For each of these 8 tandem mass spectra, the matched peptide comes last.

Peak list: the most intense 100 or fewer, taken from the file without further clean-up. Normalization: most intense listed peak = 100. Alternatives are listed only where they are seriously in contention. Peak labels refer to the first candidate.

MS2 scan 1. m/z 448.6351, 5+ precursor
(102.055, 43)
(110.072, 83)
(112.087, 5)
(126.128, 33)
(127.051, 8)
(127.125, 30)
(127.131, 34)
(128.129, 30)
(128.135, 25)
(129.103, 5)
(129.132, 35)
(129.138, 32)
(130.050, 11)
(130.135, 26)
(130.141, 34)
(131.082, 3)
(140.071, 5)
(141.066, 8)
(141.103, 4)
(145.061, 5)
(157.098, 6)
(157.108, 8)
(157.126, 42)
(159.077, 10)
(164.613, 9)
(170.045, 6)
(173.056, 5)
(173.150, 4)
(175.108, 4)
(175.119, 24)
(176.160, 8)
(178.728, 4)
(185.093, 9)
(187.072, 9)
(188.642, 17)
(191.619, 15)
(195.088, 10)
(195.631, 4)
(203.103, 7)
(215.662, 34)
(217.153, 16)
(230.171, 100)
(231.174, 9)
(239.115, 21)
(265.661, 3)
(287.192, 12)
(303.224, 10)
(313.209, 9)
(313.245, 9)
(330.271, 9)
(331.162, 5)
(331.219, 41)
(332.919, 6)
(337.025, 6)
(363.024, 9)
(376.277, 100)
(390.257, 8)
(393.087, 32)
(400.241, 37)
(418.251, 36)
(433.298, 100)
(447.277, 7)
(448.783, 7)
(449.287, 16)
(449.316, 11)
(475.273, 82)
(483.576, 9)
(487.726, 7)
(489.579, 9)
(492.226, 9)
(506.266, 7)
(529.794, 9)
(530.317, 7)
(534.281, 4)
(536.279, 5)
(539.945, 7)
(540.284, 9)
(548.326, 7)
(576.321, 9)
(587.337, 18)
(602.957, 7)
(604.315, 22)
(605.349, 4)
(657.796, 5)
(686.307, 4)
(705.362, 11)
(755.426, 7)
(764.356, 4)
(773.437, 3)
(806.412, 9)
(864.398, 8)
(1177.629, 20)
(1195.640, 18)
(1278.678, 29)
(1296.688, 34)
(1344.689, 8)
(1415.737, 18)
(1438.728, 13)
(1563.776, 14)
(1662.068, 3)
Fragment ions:
  376.277 y1
  188.642 y1++
  433.298 y2
  217.153 y2++
  548.326 y3
  605.349 y4
  773.437 y6
  529.794 y8++
  1195.640 y9
  1296.688 y10
  331.219 b1
  418.251 b2
  475.273 b3
  604.315 b4
  705.362 b5
  806.412 b6
  489.579 b11+++
  1563.776 b12
  602.957 b15+++
  530.317 y3-H2O
  265.661 y3-H2O++
  587.337 y4-H2O
  755.426 y6-H2O
  1177.629 y9-H2O
  1278.678 y10-H2O
  1415.737 y11-H2O
  400.241 b2-H2O
  303.224 a1
  390.257 a2
  576.321 a4
  127.051 int(SG-H2O)
  145.061 int(SG)
  159.077 int(GE-CO)
  173.056 int(GD)
  175.108 int(TT-CO)
  185.093 int(TT-H2O)
  187.072 int(GE)
  203.103 int(TT)
  239.115 int(TH)
  102.055 immonium E
  110.072 immonium H
  112.087 immonium R-NH3
  230.171 tag ion
  126.128 reporter
  127.125 reporter
  127.131 reporter
  128.129 reporter
  128.135 reporter
  129.132 reporter
  129.138 reporter
  130.135 reporter
  130.141 reporter
  231.174 tag ion M+1
Sequence: (tmt)-TSGETTHTHREPAGDGK(tmt), 0.99
Precursor mass error: -0.2 ppm
Bond coverage: 15 of 16
Protein's organism: Homo sapiens
Neutral mass: 2238.139 Da

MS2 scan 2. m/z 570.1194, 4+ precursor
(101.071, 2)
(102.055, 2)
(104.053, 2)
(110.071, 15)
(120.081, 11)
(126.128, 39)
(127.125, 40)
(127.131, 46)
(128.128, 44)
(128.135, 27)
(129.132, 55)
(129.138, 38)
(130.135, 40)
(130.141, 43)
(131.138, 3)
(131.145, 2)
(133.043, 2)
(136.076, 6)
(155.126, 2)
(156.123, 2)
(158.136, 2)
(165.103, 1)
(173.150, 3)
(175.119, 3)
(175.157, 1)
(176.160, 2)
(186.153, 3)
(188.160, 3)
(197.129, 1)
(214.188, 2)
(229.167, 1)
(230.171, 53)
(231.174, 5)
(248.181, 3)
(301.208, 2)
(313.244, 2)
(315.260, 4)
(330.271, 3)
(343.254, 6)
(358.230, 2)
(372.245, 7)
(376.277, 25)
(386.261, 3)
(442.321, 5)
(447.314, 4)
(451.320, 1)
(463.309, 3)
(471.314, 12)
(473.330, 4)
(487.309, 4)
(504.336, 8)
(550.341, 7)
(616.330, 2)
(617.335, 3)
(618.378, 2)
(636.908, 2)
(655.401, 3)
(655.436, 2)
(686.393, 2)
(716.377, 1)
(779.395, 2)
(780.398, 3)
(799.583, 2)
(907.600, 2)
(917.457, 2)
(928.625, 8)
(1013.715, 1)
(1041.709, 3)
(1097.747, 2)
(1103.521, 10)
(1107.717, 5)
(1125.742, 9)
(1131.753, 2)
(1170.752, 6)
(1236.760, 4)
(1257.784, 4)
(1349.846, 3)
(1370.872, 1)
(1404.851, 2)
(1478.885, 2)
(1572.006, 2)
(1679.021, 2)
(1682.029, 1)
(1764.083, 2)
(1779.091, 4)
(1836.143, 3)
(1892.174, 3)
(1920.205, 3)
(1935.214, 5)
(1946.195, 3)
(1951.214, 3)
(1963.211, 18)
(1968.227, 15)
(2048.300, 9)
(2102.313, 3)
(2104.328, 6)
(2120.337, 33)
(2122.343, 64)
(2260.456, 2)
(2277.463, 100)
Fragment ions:
  376.277 y1
  463.309 y2
  550.341 y3
  907.600 y4
  1107.717 y6
  1236.760 y7
  1349.846 y8
  1478.885 y9
  1836.143 y10
  1935.214 y11
  343.254 b1
  442.321 b2
  799.583 b3
  928.625 b4
  1041.709 b5
  1170.752 b6
  1257.784 b7
  1370.872 b8
  315.260 a1
  1013.715 a5
  2277.463 p
  102.055 immonium E
  230.171 tag ion
  126.128 reporter
  127.125 reporter
  127.131 reporter
  128.128 reporter
  128.135 reporter
  129.132 reporter
  129.138 reporter
  130.135 reporter
  130.141 reporter
  131.138 reporter
  131.145 reporter
  231.174 tag ion M+1
Sequence: (tmt)-LVK(tmt)EIESLK(tmt)SSK(tmt), 0.99
Precursor mass error: -0.2 ppm
Bond coverage: 11 of 11
Protein's organism: Homo sapiens
Neutral mass: 2276.448 Da

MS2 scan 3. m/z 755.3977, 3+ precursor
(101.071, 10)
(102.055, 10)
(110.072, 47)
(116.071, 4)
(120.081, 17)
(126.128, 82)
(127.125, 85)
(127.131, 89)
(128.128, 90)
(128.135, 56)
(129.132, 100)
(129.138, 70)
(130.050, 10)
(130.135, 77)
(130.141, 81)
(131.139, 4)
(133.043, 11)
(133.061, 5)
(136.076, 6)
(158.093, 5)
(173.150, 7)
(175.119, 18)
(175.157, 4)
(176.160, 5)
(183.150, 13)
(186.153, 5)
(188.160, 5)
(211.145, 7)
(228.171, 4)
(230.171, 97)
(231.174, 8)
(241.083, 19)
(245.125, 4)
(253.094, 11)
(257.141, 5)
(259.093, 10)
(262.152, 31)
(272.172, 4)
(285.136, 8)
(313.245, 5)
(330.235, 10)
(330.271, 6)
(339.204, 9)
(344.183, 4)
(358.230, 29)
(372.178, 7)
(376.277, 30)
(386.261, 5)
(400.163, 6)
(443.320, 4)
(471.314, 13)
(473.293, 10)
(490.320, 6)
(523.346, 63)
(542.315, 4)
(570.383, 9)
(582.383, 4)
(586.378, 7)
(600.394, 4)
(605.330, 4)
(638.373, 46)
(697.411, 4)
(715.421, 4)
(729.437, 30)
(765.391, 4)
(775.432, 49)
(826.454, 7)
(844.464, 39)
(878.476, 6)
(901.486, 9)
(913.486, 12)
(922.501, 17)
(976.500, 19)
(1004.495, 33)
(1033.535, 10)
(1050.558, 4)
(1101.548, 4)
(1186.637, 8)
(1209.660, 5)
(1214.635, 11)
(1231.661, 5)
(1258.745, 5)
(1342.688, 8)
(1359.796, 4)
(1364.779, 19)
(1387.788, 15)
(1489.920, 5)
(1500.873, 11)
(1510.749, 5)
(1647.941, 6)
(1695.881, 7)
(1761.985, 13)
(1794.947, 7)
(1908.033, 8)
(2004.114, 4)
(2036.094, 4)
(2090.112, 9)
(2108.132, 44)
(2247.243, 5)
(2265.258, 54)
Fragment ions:
  376.277 y1
  523.346 y2
  638.373 y3
  775.432 y4
  922.501 y5
  1050.558 y6
  259.093 b2
  372.178 b3
  729.437 b4
  844.464 b5
  1004.495 b6
  1101.548 b7
  1214.635 b8
  1342.688 b9
  1033.535 y6-NH3
  241.083 b2-H2O
  826.454 b5-H2O
  102.055 a1
  344.183 a3
  976.500 a6
  1186.637 a8
  339.204 int(PLQ)
  400.163 int(FHD)
  582.383 int(ELK(tmt)-H2O)
  586.378 int(LK(tmt)D)
  600.394 int(ELK(tmt))
  715.421 int(ELK(tmt)D)
  101.071 immonium Q
  110.072 immonium H
  120.081 immonium F
  133.043 immonium C(cam)
  230.171 tag ion
  126.128 reporter
  127.125 reporter
  127.131 reporter
  128.128 reporter
  128.135 reporter
  129.132 reporter
  129.138 reporter
  130.135 reporter
  130.141 reporter
  131.139 reporter
  231.174 tag ion M+1
Sequence: (ac)-SELK(tmt)DC(cam)PLQFHDFK(tmt), 0.99
Precursor mass error: -0.0 ppm
Bond coverage: 12 of 13
Protein's organism: Homo sapiens
Neutral mass: 2263.171 Da

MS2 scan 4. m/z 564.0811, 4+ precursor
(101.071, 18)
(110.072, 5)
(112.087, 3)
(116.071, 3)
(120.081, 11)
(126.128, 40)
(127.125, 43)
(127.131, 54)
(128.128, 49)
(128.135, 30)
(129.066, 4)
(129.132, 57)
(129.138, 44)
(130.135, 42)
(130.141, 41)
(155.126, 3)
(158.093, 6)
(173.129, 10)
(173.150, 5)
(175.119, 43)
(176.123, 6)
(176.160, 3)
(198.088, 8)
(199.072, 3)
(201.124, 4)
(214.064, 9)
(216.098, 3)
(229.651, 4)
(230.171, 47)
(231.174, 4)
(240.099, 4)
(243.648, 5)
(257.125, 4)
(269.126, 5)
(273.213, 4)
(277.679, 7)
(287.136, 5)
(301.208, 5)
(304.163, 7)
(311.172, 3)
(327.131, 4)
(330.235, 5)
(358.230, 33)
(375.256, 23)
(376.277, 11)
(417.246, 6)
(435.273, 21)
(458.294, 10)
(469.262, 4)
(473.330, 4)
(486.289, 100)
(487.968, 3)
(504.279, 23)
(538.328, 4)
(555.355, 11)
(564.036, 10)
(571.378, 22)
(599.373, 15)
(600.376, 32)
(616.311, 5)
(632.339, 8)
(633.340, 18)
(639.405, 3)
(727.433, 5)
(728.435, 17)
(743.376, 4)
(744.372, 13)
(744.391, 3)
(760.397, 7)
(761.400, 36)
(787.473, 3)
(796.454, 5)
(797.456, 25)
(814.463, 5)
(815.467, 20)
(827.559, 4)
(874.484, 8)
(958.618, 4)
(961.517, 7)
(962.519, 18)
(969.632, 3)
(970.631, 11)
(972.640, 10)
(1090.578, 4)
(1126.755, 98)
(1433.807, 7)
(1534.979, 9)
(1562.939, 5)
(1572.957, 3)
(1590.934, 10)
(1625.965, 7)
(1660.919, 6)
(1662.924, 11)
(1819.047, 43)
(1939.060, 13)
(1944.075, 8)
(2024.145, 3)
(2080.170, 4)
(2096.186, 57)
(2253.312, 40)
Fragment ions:
  175.119 y1
  435.273 y3
  487.968 b7+++
  1590.934 b8
  1819.047 b10
  158.093 y1-NH3
  1562.939 a8
  2253.312 p
  112.087 immonium R-NH3
  120.081 immonium F
  230.171 tag ion
  126.128 reporter
  127.125 reporter
  127.131 reporter
  128.128 reporter
  128.135 reporter
  129.132 reporter
  129.138 reporter
  130.135 reporter
  130.141 reporter
  176.123 y1 M+1
  231.174 tag ion M+1
Sequence: (tmt)-TAK(tmt)K(tmt)SEEEIDFLR, 0.90
Precursor mass error: -1.4 ppm
Bond coverage: 4 of 12
Protein's organism: Homo sapiens
Neutral mass: 2252.295 Da

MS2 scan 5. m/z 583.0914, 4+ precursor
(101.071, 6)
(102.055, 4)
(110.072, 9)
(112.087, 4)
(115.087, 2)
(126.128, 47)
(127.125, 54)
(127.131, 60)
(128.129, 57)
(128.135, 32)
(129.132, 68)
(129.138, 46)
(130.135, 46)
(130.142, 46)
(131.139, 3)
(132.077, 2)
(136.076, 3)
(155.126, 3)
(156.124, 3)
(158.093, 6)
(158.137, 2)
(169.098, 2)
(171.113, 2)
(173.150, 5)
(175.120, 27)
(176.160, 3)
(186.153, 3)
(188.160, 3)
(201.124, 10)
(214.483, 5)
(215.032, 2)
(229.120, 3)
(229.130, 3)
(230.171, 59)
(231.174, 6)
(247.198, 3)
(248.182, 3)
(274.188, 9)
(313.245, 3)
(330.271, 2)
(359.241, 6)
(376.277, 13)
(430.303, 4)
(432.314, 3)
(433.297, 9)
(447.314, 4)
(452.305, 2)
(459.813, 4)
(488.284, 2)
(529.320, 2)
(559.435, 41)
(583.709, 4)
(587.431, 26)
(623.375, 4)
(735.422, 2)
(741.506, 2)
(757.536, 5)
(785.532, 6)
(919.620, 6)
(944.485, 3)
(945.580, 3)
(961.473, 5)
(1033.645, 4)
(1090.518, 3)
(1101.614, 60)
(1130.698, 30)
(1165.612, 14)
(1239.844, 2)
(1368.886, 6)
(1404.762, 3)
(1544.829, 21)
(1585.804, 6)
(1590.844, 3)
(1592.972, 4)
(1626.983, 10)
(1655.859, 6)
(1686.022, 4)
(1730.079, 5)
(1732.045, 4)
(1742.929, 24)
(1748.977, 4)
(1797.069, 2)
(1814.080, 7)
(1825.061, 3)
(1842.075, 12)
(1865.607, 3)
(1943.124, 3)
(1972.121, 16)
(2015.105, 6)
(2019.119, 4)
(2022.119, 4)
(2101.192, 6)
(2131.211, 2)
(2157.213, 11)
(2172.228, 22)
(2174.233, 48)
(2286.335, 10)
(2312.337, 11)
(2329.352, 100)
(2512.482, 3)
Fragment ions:
  175.120 y1
  359.241 y3
  488.284 y4
  961.473 y9
  1090.518 y10
  1544.829 y12
  1742.929 y14
  587.431 b1
  785.532 b3
  1239.844 b5
  1368.886 b6
  1626.983 b9
  1842.075 b11
  158.093 y1-NH3
  229.130 y2-NH3
  1825.061 b11-NH3
  559.435 a1
  757.536 a3
  1814.080 a11
  2329.352 p
  101.071 immonium Q
  102.055 immonium E
  112.087 immonium R-NH3
  230.171 tag ion
  126.128 reporter
  127.125 reporter
  127.131 reporter
  128.129 reporter
  128.135 reporter
  129.132 reporter
  129.138 reporter
  130.135 reporter
  130.142 reporter
  131.139 reporter
  231.174 tag ion M+1
Sequence: (tmt)-K(tmt)PTPK(tmt)ESGNSQELAR, 0.99
Precursor mass error: -0.2 ppm
Bond coverage: 8 of 14
Protein's organism: Homo sapiens
Neutral mass: 2328.336 Da

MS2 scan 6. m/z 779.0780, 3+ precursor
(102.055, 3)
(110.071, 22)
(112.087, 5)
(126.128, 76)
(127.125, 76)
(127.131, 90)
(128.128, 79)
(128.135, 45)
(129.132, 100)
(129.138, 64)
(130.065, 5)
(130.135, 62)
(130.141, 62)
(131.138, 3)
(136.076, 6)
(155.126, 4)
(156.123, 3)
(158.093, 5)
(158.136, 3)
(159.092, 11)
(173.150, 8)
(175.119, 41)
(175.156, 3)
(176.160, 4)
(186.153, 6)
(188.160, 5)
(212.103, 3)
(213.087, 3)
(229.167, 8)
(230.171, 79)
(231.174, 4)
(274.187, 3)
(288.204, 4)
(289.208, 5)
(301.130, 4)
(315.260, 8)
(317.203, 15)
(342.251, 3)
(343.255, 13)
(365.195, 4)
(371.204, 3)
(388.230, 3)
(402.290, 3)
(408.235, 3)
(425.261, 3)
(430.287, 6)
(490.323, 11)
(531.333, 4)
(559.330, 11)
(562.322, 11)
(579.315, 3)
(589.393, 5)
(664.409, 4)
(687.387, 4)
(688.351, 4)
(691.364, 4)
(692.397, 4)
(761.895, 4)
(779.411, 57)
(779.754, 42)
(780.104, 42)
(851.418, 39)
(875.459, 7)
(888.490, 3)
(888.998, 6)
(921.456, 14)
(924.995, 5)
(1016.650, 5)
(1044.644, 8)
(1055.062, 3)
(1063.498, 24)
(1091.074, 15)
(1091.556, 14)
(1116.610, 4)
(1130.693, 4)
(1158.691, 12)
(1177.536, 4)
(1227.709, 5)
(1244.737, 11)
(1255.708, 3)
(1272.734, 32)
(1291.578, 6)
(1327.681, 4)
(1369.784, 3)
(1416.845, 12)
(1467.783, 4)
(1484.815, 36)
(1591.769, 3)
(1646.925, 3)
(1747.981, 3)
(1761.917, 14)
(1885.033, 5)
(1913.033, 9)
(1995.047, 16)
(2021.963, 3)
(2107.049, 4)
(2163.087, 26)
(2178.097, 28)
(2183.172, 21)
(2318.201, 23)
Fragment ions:
  175.119 y1
  274.187 y2
  388.230 y3
  688.351 y5
  851.418 y6
  1063.498 y8
  1177.536 y9
  1291.578 y10
  317.203 b1
  430.287 b2
  559.330 b3
  687.387 b4
  1044.644 b5
  1158.691 b6
  1272.734 b7
  1369.784 b8
  1484.815 b9
  1761.917 b11
  158.093 y1-NH3
  371.204 y3-NH3
  1255.708 b7-NH3
  1467.783 b9-NH3
  289.208 a1
  402.290 a2
  531.333 a3
  1016.650 a5
  1130.693 a6
  1244.737 a7
  102.055 immonium E
  112.087 immonium R-NH3
  136.076 immonium Y
  159.092 immonium W
  230.171 tag ion
  126.128 reporter
  127.125 reporter
  127.131 reporter
  128.128 reporter
  128.135 reporter
  129.132 reporter
  129.138 reporter
  130.135 reporter
  130.141 reporter
  131.138 reporter
  231.174 tag ion M+1
Sequence: (tmt)-SLEQK(tmt)NNPDYNWNVR, 0.99
Precursor mass error: -0.0 ppm
Bond coverage: 14 of 14
Protein's organism: Homo sapiens
Neutral mass: 2334.212 Da

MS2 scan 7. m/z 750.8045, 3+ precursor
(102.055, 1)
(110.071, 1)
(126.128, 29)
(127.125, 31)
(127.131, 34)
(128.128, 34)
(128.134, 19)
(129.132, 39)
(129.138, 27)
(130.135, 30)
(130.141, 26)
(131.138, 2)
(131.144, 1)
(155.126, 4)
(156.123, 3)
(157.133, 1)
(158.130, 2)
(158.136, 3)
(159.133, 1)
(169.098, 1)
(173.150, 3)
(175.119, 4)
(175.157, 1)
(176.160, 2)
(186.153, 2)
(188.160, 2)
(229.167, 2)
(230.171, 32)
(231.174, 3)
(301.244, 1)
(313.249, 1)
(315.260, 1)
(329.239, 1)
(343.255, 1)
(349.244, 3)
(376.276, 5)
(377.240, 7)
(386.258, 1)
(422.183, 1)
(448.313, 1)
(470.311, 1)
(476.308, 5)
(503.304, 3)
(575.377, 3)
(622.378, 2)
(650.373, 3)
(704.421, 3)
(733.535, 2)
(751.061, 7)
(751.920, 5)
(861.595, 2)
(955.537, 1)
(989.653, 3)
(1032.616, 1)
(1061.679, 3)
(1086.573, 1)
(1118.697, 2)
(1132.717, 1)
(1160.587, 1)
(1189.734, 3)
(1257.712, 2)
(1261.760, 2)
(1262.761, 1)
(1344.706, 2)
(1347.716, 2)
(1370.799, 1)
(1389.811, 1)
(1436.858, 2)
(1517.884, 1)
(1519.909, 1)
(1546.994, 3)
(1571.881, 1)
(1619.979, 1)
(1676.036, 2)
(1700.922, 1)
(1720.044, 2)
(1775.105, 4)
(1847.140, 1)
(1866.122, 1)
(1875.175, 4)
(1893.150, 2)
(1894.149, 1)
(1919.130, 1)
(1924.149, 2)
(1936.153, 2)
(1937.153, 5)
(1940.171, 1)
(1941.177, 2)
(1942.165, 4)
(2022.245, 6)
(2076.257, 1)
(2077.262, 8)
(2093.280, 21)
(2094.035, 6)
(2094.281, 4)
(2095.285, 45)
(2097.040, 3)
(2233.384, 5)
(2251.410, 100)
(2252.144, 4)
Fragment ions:
  376.276 y1
  733.535 y2
  861.595 y3
  989.653 y4
  1118.697 y5
  1189.734 y6
  1546.994 y7
  1676.036 y8
  1775.105 y9
  377.240 b1
  476.308 b2
  575.377 b3
  704.421 b4
  1061.679 b5
  1132.717 b6
  1261.760 b7
  1389.811 b8
  1517.884 b9
  622.378 b7-H2O++
  349.244 a1
  448.313 a2
  102.055 immonium E
  230.171 tag ion
  126.128 reporter
  127.125 reporter
  127.131 reporter
  128.128 reporter
  128.134 reporter
  129.132 reporter
  129.138 reporter
  130.135 reporter
  130.141 reporter
  131.138 reporter
  131.144 reporter
  231.174 tag ion M+1
  1262.761 b7 M+1
Sequence: (tmt)-FVVEK(tmt)AEQQK(tmt)K(tmt), 0.99
Precursor mass error: -0.1 ppm
Bond coverage: 10 of 10
Protein's organism: Homo sapiens
Neutral mass: 2249.392 Da

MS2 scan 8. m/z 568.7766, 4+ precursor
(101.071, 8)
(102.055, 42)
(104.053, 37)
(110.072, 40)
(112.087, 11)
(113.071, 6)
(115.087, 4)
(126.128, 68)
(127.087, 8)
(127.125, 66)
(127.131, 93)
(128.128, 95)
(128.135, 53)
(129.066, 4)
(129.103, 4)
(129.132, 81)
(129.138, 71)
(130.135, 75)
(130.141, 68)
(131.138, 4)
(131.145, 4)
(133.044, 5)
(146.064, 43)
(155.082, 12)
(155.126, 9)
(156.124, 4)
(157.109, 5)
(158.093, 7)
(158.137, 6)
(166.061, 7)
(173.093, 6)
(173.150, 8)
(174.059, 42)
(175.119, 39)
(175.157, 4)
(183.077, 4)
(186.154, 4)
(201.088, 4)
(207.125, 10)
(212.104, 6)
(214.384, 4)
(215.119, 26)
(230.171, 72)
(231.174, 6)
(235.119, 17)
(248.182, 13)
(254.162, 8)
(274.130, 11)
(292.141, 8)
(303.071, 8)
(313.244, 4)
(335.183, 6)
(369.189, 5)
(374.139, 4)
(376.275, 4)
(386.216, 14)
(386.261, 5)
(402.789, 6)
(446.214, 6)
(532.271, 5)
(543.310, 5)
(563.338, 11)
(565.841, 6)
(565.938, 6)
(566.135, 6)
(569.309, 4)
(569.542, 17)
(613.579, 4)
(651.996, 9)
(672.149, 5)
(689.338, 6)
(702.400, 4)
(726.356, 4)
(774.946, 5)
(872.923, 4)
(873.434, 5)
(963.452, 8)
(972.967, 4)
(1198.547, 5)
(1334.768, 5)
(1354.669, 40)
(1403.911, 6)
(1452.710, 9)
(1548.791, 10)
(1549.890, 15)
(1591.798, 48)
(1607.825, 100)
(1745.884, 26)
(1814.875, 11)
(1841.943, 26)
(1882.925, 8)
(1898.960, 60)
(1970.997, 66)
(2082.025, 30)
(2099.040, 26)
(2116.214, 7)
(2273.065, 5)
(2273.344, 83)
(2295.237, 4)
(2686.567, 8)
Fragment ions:
  175.119 y1
  386.216 y4
  532.271 y7++
  1354.669 y10
  1607.825 y12
  1841.943 y14
  1898.960 y15
  2099.040 y17
  174.059 b1
  374.139 b3
  157.109 y1-H2O
  158.093 y1-NH3
  369.189 y4-NH3
  2082.025 y17-NH3
  146.064 a1
  212.104 int(PGG)
  292.141 int(GPH)
  102.055 immonium E
  104.053 immonium M
  110.072 immonium H
  112.087 immonium R-NH3
  133.044 immonium C(cam)
  230.171 tag ion
  126.128 reporter
  127.125 reporter
  127.131 reporter
  128.128 reporter
  128.135 reporter
  129.132 reporter
  129.138 reporter
  130.135 reporter
  130.141 reporter
  131.138 reporter
  131.145 reporter
  231.174 tag ion M+1
Sequence: (ac)-MEAGPHPRPGHC(cam)C(cam)K(tmt)PGGR, 0.90
Precursor mass error: -0.1 ppm
Bond coverage: 8 of 17
Protein's organism: Homo sapiens
Neutral mass: 2271.077 Da

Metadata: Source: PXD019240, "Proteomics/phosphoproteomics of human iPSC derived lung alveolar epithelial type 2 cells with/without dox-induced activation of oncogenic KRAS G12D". Source organism: Homo sapiens. Digested with trypsin. Instrument used: Q Exactive HF-X. Note that fragments of known charge are reported as if singly charged.